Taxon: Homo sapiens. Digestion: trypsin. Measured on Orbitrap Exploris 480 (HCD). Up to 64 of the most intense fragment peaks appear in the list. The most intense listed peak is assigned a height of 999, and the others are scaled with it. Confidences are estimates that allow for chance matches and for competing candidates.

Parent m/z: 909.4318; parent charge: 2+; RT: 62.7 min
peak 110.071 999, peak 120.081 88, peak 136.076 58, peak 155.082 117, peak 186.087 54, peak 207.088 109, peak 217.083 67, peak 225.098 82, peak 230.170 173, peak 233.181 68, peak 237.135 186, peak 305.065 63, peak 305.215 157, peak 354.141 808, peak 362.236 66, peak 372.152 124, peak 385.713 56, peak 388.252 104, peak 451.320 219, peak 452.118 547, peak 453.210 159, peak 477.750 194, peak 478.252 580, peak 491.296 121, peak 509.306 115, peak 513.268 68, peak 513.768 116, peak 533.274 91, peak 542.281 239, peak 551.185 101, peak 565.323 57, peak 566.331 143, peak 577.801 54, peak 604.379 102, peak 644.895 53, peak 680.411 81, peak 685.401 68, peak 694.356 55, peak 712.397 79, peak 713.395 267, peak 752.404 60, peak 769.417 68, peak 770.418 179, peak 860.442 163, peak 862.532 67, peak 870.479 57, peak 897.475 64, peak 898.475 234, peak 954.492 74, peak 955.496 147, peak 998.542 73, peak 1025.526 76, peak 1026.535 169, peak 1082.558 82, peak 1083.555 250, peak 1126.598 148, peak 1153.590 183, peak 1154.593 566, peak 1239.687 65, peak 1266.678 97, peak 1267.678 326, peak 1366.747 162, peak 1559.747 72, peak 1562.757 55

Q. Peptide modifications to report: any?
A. Yes, specifically a TMTpro tag on the N-terminus and phosphorylation on S14.

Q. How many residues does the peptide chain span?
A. 15 amino acid residues.

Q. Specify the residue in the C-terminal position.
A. Glutamate, E.

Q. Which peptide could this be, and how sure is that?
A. (tmtpro)-GFGFGQGAGALVHS(ph)E
Estimated confidence: 0.99

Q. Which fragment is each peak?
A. Imm-H at 110.071 | Imm-F at 120.081 | int(GQ) at 186.087 | y2-98 at 217.083 | int(VH) at 237.135 | int(HS(ph)) at 305.065 | whole tag at 305.215 | y3-98 at 354.141 | b1 at 362.236 | y3 at 452.118 | y4-98 at 453.210 | b2-18 at 491.296 | b2 at 509.306 | y4 at 551.185 | b3 at 566.331 | a4 at 685.401 | y7-98 at 694.356 | b4 at 713.395 | b13^2 at 752.404 | b5 at 770.418 | prec-98^2 at 860.442 | a6 at 870.479 | b6 at 898.475 | b7 at 955.496 | a8 at 998.542 | b8 at 1026.535 | b9 at 1083.555 | a10 at 1126.598 | b10 at 1154.593 | a11 at 1239.687 | b11 at 1267.678 | b12 at 1366.747

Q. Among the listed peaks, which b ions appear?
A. b1, b2, b3, b4, b5, b6, b7, b8, b9, b10, b11, b12 and b13.

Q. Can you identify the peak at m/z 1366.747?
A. That's b12 at m/z 1366.747, in other words the first 12 residues (GFGFGQGAGALV), charge 1+.

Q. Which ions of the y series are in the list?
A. y3 and y4.